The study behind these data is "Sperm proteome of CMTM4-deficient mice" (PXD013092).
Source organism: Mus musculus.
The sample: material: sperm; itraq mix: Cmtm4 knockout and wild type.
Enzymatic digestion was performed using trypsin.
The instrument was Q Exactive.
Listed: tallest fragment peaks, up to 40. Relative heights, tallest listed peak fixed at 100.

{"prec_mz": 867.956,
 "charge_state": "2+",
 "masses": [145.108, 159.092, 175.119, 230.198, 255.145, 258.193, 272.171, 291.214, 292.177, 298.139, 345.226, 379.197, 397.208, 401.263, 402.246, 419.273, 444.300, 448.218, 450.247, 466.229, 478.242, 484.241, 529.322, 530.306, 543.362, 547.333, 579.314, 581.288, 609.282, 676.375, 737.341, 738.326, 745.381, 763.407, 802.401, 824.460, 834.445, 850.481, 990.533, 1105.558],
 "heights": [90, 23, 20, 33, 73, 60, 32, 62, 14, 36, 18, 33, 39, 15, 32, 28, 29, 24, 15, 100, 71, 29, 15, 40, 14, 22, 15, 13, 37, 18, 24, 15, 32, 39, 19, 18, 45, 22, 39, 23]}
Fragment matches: y1 +K(+144.10) 291.214 | y2 +Q 419.273 | y3 +Q 547.333 | y4 +E 676.375 | y5 +S 763.407 | y6 +A 834.445 | y8 +GV 990.533 | y9 +D 1105.558 | b1 +(+144.10)-L 258.193 | b4 +WWD 745.381 | b5 +G 802.401 | y2-H2O 401.263 | y2-NH3 402.246 | y3-H2O 529.322 | y3-NH3 530.306 | a1 230.198 | immonium W 159.092 | tag ion 145.108
Likeliest peptide: (+144.10)-LWWDGVASEQQK(+144.10), probability 0.99
Mods: an iTRAQ 4-plex tag on the N-terminus and an iTRAQ 4-plex tag on K12
Share of listed intensity explained: 48%
Backbone bonds with an ion: 10 of 11
Source protein: Epididymis-specific alpha-mannosidase (Man2b2, O54782)